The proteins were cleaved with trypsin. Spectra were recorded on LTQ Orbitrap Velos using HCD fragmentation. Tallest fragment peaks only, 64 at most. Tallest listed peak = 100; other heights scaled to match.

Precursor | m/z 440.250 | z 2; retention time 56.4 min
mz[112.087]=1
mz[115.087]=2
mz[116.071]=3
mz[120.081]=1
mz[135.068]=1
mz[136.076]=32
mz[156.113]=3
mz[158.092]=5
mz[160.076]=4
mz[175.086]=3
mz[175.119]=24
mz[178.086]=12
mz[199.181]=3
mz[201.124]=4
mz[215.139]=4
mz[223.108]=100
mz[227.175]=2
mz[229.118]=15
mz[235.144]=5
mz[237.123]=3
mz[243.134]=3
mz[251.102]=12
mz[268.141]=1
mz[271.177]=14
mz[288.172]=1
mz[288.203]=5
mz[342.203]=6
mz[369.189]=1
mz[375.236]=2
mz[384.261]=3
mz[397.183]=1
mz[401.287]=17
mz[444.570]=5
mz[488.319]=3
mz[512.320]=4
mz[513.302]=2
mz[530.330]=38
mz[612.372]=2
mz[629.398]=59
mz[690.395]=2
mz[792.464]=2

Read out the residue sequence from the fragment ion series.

The 2+ precursor at m/z 440.250 corresponds to a neutral mass of 878.485 Da.

y-ion series, C-terminus onward, starting at 19.018 (water plus a proton):
y1 175.119: +156.101 = R
y2 288.203: +113.084 = L/I
y3 401.287: +113.084 = L/I
y4 530.330: +129.043 = E
y5 629.398: +99.068 = V
y6 792.464: +163.066 = Y
Beyond the last y ion, up to the whole peptide (MH+): 87.03 = S

This spectrum was matched to SYVEIIR, which has a computed mass of 878.486 Da. Caveat: nothing in these steps tells L from I.

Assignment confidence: 98%
Interpreted peaks:
- 112.09: imm R-NH3
- 136.08: imm Y
- 158.09: y1-NH3
- 175.12: y1
- 199.18: int(II-CO)
- 201.12: int(VE-CO)
- 215.14: int(EI-CO)
- 223.11: a2
- 227.18: int(II)
- 229.12: int(VE)
- 243.13: int(EI)
- 251.10: b2
- 271.18: y2-NH3
- 288.20: y2
- 342.20: int(VEI)
- 384.26: y3-NH3
- 401.29: y3
- 512.32: y4-H2O
- 513.30: y4-NH3
- 530.33: y4
- 612.37: y5-NH3
- 629.40: y5
- 792.46: y6